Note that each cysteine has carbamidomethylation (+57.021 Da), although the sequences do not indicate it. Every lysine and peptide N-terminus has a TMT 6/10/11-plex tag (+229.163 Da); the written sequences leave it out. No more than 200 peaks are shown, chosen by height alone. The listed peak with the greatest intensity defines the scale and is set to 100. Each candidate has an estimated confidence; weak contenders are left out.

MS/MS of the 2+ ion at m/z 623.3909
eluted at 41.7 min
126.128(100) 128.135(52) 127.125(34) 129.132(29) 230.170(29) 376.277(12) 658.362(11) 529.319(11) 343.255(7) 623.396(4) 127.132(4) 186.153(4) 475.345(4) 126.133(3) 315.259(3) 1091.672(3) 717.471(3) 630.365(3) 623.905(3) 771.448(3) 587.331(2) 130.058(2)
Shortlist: {"LADELVK": "98%"}
Precursor error: -5.9 ppm
Share of listed intensity explained: 96%
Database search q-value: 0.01
Neutral mass: 1244.767 Da
Residues the ladder does not order: A2-D3
Peak assignments: 376.277 y1, 475.345 y2, 717.471 y4, 343.255 b1, 529.319 b3, 658.362 b4, 771.448 b5, 315.259 a1, 630.365 a4, 623.396 prec++, 230.170 tag ion, 126.128 reporter, 126.133 reporter, 127.125 reporter, 127.132 reporter, 128.135 reporter, 129.132 reporter

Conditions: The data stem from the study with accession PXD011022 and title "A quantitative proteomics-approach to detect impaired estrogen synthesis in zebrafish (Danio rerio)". The sample was taken from Danio rerio. Zebrafish were exposed for 21 days to the aromatase inhibitor fadrozole at 0, 0.1, 1 and 10 µg/L in a fish short-term reproduction assay to link aromatase inhibition with reproductive effects. Liver and gonad proteomes of each sex were quantified by TMT-6plex, with the dose groups and replicates pooled into one multiplexed run per tissue. Sample details: material: liver; time: 21 days exposure. The peptides result from digestion with trypsin. Acquisition was done on Q Exactive.